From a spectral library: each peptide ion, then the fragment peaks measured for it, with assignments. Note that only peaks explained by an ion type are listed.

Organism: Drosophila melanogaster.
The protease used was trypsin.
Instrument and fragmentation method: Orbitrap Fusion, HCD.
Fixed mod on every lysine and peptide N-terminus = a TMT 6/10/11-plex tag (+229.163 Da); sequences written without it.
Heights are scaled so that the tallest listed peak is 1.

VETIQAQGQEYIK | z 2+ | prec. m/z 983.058
136.076   0.031 [Imm-Y]
186.087   0.039 [QG internal]
200.103   0.031 [QA internal]
230.170   1.000 [whole tag]
297.119   0.035 [GQE-H2O internal]
301.244   0.298 [a1]
315.130   0.041 [GQE internal]
329.238   0.352 [b1]
376.275   0.662 [y1]
430.286   0.129 [a2]
458.281   0.509 [b2]
489.360   0.263 [y2]
531.334   0.141 [a3]
541.318   0.082 [b3-H2O]
559.329   0.623 [b3]
644.418   0.143 [a4]
652.423   0.311 [y3]
654.402   0.083 [b4-H2O]
672.413   0.378 [b4]
763.455   0.032 [y4-H2O]
772.477   0.095 [a5]
781.466   0.149 [y4]
800.472   0.502 [b5]
871.509   0.236 [b6]
909.525   0.053 [y5]
966.546   0.235 [y6]
971.574   0.042 [a7]
974.548   0.055 [prec-NH3++]
999.567   0.168 [b7]
1056.588   0.065 [b8]
1077.580   0.058 [y7-NH3]
1094.604   0.085 [y7]
1165.641   0.152 [y8]
1166.644   0.163 [b9-H2O]
1184.646   0.065 [b9]
1276.678   0.055 [y9-NH3]
1293.701   0.089 [y9]
1294.703   0.094 [y9 isotope]
1313.690   0.090 [b10]
1314.692   0.096 [b10 isotope]
1406.786   0.031 [y10]
1407.787   0.031 [y10 isotope]
1476.754   0.046 [b11]
1477.756   0.064 [b11 isotope]
Posterior probability: 0.99

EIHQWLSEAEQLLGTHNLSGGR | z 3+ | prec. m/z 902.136
159.091   0.218 [Imm-W]
175.119   0.100 [y1]
201.087   0.075 [EA internal]
230.170   0.572 [whole tag]
331.217   0.086 [a1]
359.212   0.320 [b1]
369.210   0.915 [b4++]
370.693   0.134 [y7++]
376.193   0.243 [y4]
444.301   0.122 [a2]
449.727   0.076 [y9++]
462.249   0.639 [b5++]
472.296   0.412 [b2]
489.278   0.158 [y5]
518.791   0.417 [b6++]
553.302   0.239 [b7-H2O++]
562.306   0.229 [b7++]
581.359   0.134 [a3]
603.319   0.329 [y6]
609.354   0.717 [b3]
617.822   0.195 [b8-H2O++]
618.324   0.212 [b8-H2O++ isotope]
626.829   0.311 [b8++]
662.347   0.296 [b9++]
709.417   0.088 [a4]
723.352   0.077 [y7-NH3]
726.867   0.267 [b10++]
737.412   0.708 [b4]
740.378   0.319 [y7]
790.897   0.148 [b11++]
791.399   0.203 [y15++]
841.425   0.189 [y8]
881.422   0.097 [y9-NH3]
895.497   0.086 [a5]
898.447   1.000 [y9]
923.491   0.250 [b5]
1011.530   0.647 [y10]
1036.576   0.260 [b6]
1124.615   0.407 [y11]
1381.714   0.124 [y13]
1452.740   0.192 [b10]
1581.797   0.106 [y15]
1668.822   0.127 [y16]
Posterior probability: 0.99